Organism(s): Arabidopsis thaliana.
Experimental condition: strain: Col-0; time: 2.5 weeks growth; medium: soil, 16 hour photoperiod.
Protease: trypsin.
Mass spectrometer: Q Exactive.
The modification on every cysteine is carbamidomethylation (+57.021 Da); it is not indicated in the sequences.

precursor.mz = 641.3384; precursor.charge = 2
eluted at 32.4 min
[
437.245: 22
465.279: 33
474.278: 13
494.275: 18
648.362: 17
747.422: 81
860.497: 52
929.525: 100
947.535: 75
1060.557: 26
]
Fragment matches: 437.25 -> b4+, 494.28 -> b5+, 747.42 -> b8+, 860.50 -> b9+, 947.54 -> b10+, 474.28 -> b10++, 929.53 -> b10-H2O+, 1060.56 -> b11-H2O+
Call: LSHVGPGVLSMAN 85% / anything else 15%
Mass error: +5.9 ppm
Protein match: Photosynthetic NDH subunit of lumenal location 5, chloroplastic (PNSL5, Q9ASS6)
Species: Arabidopsis thaliana
Precursor neutral mass: 1280.662 Da
Stretches of unproven order: L1-V4, P6-V8, M11-N13